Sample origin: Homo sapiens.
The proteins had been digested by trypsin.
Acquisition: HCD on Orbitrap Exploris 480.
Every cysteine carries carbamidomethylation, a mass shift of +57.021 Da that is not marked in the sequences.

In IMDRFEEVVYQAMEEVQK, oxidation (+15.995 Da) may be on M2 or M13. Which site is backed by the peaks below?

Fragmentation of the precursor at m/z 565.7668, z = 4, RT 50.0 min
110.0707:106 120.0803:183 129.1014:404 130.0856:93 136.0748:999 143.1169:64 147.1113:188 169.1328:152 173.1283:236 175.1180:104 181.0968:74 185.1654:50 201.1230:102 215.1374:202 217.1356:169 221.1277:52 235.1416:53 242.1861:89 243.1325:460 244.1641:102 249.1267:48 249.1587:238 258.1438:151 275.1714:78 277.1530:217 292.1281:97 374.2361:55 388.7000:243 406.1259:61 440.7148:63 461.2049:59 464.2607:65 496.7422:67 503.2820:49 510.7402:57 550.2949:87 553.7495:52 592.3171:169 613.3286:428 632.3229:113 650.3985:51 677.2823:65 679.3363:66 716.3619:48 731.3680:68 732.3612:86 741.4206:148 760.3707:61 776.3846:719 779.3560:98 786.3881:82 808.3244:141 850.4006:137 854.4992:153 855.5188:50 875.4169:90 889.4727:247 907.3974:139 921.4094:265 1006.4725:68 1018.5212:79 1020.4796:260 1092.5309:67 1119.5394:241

With the modification at M13, the peptide reads IMDRFEEVVYQAM(ox)EEVQK. Agreement with b(7)+ at 921.4094, b(8)+ at 1020.4796 and b(9)+ at 1119.5394 is found for M13 but not for M2.

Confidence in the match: very high, 99%
Explained peaks:
m/z 147.11: y(1)+
m/z 275.17: y(2)+
m/z 374.24: y(3)+
m/z 503.28: y(4)+
m/z 632.32: y(5)+
m/z 779.36: y(6)+
m/z 850.40: y(7)+
m/z 921.41: b(7)+
m/z 461.20: b(7)++
m/z 1020.48: b(8)+
m/z 510.74: b(8)++
m/z 1119.54: b(9)+
m/z 129.10: y(1)-H2O+
m/z 130.09: y(1)-NH3+
m/z 258.14: y(2)-NH3+
m/z 732.36: b(12)-H2O++
m/z 217.14: a(2)+
m/z 406.13: int(M(ox)EE)
m/z 120.08: immonium F
m/z 136.07: immonium Y